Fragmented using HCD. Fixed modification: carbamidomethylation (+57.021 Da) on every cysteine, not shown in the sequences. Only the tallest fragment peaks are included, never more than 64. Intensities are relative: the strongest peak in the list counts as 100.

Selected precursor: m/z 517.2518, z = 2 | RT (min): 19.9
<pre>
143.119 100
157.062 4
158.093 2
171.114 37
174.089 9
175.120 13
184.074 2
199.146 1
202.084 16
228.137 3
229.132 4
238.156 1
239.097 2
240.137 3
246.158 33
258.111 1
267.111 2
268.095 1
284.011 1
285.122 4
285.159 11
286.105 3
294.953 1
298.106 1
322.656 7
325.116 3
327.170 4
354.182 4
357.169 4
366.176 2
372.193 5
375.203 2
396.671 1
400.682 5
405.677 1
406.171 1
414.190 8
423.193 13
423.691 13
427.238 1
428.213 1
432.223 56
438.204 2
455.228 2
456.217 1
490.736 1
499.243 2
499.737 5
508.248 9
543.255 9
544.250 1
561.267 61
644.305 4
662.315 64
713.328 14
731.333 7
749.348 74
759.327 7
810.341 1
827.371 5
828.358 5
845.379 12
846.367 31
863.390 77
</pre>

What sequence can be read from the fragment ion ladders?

The precursor is at m/z 517.2518, its charge is 2+, and its neutral mass is 1032.489 Da.

Take water plus a proton (19.018) as the start and read the y series from the C-terminus:
y1 175.120: +156.102 = R
y2 246.158: +71.038 = A
y3 375.203: +129.045 = E
y4 432.223: +57.020 = G
y5 561.267: +129.044 = E
y6 662.315: +101.048 = T
y7 749.348: +87.033 = S
y8 863.390: +114.042 = N
Gap between the last y ion and the whole peptide (MH+): 170.11 = a gap that fits A + V, or G + L/I (order open)

In the b series, reading runs from the N-terminus and begins at a proton (1.007):
b2 171.114: +170.107 = a gap that fits A + V, or G + L/I (order open)
b3 285.159: +114.045 = N
b4 372.193: +87.034 = S

Sequence with mass gaps: [170.107]NSTEGEAR.

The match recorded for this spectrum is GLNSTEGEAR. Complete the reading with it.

GL accounts for the 170.107 gap (calc. 170.106).
Its calculated mass is 1032.484 Da, and the precursor gives 1032.489.

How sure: high
Peaks accounted for:
- 143.12: a2
- 863.39: y8
- 749.35: y7
- 662.32: y6
- 561.27: y5
- 432.22: y4
- 171.11: b2
- 246.16: y2
- 846.37: y8-17
- 202.08: NS internal
- 423.69: y8-17(2+)
- 175.12: y1
- 423.19: y8-18(2+)
- 845.38: y8-18
- 285.16: b3
- 508.25: parent-18(2+)
- 543.26: y5-18
- 174.09: NS-28 internal
- 731.33: y7-18
- 322.66: y6-18(2+)
- 372.19: b4
- 644.31: y6-18
- 229.13: y2-17
- 354.18: b4-18
- 228.14: LN internal
- 184.07: NS-18 internal
- 375.20: y3
- 158.09: y1-17
- 455.23: b5-18
- 366.18: y7-18(2+)
- 258.11: GEA internal
- 456.22: b5-17